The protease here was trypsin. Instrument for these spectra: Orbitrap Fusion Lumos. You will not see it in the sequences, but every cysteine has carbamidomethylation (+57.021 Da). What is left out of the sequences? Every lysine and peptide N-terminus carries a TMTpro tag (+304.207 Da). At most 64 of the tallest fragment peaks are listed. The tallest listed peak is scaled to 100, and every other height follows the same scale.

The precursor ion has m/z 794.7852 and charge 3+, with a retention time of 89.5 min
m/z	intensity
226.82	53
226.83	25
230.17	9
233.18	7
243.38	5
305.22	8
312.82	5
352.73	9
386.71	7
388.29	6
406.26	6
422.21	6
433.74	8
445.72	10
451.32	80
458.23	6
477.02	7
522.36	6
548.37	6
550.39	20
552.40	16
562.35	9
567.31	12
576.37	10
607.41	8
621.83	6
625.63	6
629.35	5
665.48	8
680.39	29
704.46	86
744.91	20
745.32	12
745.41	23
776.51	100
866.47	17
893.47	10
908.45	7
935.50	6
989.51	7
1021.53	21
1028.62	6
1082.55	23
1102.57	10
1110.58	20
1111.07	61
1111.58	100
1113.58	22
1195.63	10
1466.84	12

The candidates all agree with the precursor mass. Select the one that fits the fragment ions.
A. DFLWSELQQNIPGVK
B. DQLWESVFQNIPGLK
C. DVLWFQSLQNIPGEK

The answer is A. The matched b and y ions number 10 for A, 1 for B and 1 for C.

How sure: 99%
Peaks accounted for:
704.46  y4
451.32  y1
680.39  b3
1082.55  b6
550.39  y2
866.47  b4
567.31  b2
1195.63  b7
352.73  y4 2+
607.41  y3
305.22  tag ion
935.50  b5-H2O
458.23  int(SELQ)